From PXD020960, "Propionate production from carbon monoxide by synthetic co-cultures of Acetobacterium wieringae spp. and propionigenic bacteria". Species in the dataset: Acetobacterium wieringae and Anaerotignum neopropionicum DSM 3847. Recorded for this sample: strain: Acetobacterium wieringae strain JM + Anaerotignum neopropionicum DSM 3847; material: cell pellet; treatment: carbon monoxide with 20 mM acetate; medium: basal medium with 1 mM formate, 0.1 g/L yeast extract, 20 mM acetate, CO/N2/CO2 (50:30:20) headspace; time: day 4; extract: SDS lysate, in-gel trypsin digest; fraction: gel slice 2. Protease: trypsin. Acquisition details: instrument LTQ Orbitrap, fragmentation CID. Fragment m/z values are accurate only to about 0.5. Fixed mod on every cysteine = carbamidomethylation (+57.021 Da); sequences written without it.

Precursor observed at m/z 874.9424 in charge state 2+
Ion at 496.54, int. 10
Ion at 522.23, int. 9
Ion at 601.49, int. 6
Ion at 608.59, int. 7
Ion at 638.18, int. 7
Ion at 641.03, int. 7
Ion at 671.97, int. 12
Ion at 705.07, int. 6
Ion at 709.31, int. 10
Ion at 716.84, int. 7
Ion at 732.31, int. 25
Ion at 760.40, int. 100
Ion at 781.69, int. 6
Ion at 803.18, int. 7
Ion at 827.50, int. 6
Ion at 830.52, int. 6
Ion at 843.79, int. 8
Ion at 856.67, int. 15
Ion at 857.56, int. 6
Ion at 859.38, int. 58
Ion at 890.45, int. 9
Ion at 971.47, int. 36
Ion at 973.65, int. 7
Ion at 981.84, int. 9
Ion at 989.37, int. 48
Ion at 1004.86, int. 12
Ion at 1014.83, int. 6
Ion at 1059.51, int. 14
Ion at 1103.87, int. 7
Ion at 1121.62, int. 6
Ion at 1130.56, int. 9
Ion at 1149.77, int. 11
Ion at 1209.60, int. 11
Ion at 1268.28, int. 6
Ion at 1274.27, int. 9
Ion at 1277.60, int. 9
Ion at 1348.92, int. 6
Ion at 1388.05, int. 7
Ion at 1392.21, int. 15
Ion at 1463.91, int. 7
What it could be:
1) AGEVDM(ox)ASIVPSLTSQK | 90%
Chemical formula: C73H125N19O28S
Calculated mass: 1747.8662 Da
Matched intensity: 51%
Backbone bonds with an ion: 5 of 16
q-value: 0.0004
Precursor neutral mass: 1747.870 Da
Residues whose order the peaks leave open: A1-D5, S8-I9, P11-K17
Peak assignments: 760.40 (y7), 859.38 (y8), 989.37 (b10), 971.47 (b10-H2O), 1059.51 (y10), 1130.56 (y11), 890.45 (b9), 1277.60 (y12), 830.52 (y16-H2O++)